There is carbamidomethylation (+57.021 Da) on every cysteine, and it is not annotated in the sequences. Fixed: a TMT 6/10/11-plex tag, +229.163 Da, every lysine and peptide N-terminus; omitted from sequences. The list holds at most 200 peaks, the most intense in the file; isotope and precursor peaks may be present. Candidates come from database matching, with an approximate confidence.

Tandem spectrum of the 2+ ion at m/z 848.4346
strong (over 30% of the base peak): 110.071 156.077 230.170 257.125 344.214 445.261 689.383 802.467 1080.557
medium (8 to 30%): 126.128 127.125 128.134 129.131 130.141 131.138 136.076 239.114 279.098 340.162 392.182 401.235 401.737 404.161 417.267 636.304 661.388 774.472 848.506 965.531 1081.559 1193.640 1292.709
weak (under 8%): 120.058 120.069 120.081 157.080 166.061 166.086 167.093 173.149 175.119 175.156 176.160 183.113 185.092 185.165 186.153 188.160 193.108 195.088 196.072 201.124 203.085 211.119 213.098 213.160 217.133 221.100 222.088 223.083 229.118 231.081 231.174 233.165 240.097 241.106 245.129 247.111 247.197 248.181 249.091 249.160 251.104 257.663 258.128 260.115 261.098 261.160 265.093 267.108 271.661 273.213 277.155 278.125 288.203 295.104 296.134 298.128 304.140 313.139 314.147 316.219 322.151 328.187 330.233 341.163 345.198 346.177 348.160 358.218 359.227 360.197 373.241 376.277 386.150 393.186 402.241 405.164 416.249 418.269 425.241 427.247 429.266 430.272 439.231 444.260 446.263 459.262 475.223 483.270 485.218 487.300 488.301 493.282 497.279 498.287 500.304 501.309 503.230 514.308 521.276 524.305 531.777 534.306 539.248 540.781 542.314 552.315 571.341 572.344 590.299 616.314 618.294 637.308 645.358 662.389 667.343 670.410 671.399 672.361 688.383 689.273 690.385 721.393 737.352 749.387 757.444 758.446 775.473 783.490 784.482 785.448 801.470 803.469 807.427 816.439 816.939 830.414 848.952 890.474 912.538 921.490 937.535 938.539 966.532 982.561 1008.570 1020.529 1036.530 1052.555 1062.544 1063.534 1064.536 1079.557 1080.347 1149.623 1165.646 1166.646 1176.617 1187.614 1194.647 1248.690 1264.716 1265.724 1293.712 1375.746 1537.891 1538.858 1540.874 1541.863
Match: NTPFLYDLVM[Oxidation]TH (0.99)
Mods: oxidation on M10
Precursor mass error: +0.3 ppm
Intensity explained: 81%
Bond coverage: 11 of 11
Specificity: one end was not made by the enzyme
Fragment annotation: 110.071 imm. H, 120.081 imm. F, 126.128 reporter ion, 127.125 reporter ion, 128.134 reporter ion, 129.131 reporter ion, 130.141 reporter ion, 131.138 reporter ion, 136.076 imm. Y, 156.077 y(1), 157.080 y(1) M+1, 185.165 internal LV-28, 201.124 internal DL-28, 213.160 internal LV, 217.133 internal PF-28, 229.118 internal DL, 230.170 whole tag, 231.081 internal M[Oxidation]T-18, 231.174 whole tag M+1, 233.165 internal FL-28, 239.114 y(2)-18, 245.129 internal PF, 247.111 internal VM[Oxidation], 249.091 internal M[Oxidation]T, 249.160 internal LY-28, 251.104 internal YD-28, 257.125 y(2), 258.128 y(2) M+1, 261.160 internal FL, 277.155 internal LY, 279.098 internal YD, 316.219 a(1), 328.187 internal DLV, 340.162 y(3)-64, 341.163 y(3)-64 M+1, 344.214 b(1), 346.177 internal TPF, 348.160 internal VM[Oxidation]T, 360.197 internal LVM[Oxidation], 386.150 y(3)-18, 392.182 internal LYD, 393.186 internal LYD M+1, 404.161 y(3), 405.164 y(3) M+1, 417.267 a(2), 418.269 a(2) M+1, 427.247 b(2)-18, 439.231 y(4)-64, 445.261 b(2), 446.263 b(2) M+1, 459.262 internal TPFL, 475.223 internal DLVM[Oxidation], 485.218 y(4)-18, 503.230 y(4), 521.276 internal PFLY, 524.305 b(3)-18, 539.248 internal FLYD, 542.314 b(3), 552.315 y(5)-64, 616.314 y(5), 636.304 internal PFLYD, 637.308 internal PFLYD M+1, 661.388 a(4), 662.389 a(4) M+1, 667.343 y(6)-64, 672.361 b(4)-17, 689.383 b(4), 690.385 b(4) M+1, 749.387 internal PFLYDL, 774.472 a(5), 775.473 a(5) M+1, 785.448 b(5)-17, 802.467 b(5), 803.469 b(5) M+1, 816.439 precursor-64(2+), 816.939 precursor-64(2+) M+1, 937.535 a(6), 938.539 a(6) M+1, 965.531 b(6), 966.532 b(6) M+1, 1062.544 b(7)-18, 1063.534 b(7)-17, 1064.536 b(7)-17 M+1, 1080.557 b(7), 1081.559 b(7) M+1, 1165.646 a(8), 1166.646 a(8) M+1, 1176.617 b(8)-17, 1187.614 y(10)-64, 1193.640 b(8), 1194.647 b(8) M+1, 1264.716 a(9), 1265.724 a(9) M+1, 1292.709 b(9), 1293.712 b(9) M+1, 1375.746 b(10)-64

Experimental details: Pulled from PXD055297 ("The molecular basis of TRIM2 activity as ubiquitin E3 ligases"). Species in the dataset: Homo sapiens and Mus musculus. The study identifies ubiquitination substrates of the E3 ligase TRIM2 with ubiquitin-specific proximity labelling and TMT proteomics in transfected HEK293-T cells, maps TMEM106B ubiquitination sites and interactors, and profiles the full proteome of wild type versus TRIM2/TRIM3 double knockout mouse stem cell-derived neurons. Sample details: method: TMT isobaric labelling, high pH reversed-phase fractionation, nanoLC-MS/MS DDA; fraction: fraction 3. The enzyme used for digestion was trypsin. Fragmentation = HCD.